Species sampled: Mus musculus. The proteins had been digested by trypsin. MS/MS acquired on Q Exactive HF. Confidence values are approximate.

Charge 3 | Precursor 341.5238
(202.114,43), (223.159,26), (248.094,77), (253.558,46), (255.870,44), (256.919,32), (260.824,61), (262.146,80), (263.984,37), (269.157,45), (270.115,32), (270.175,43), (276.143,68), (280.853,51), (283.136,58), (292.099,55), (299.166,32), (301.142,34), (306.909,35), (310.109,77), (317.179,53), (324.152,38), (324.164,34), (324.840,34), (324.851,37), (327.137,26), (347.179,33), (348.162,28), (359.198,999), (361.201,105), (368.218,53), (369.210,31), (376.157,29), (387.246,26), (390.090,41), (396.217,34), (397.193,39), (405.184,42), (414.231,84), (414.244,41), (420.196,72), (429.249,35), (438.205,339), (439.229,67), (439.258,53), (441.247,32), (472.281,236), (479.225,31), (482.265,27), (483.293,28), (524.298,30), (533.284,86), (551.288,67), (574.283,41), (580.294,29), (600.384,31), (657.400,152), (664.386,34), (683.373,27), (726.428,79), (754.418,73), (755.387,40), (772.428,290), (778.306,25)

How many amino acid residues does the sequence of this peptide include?
It contains 9 residues.

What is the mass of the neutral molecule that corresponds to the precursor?
1021.550 Da [(m/z − 1.00728) × 3].

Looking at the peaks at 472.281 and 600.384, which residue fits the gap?
The separation is 128.103, consistent with lysine (K) at residue mass 128.095.

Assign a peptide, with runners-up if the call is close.
LHN(+0.98)GKLPSR [90%]

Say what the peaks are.
262.15 -> y(2) +SR | 359.20 -> y(3) +P | 472.28 -> y(4) +L | 600.38 -> y(5) +K | 657.40 -> y(6) +G | 772.43 -> y(7) +N(+0.98) | 551.29 -> b(5) | 664.39 -> b(6) +L | 754.42 -> y(7)-H2O | 755.39 -> y(7)-NH3 | 348.16 -> b(3)-H2O | 405.18 -> b(4)-H2O | 533.28 -> b(5)-H2O | 223.16 -> a(2) | 414.23 -> int(N(+0.98)GKL) | 438.21 -> int(HN(+0.98)GK)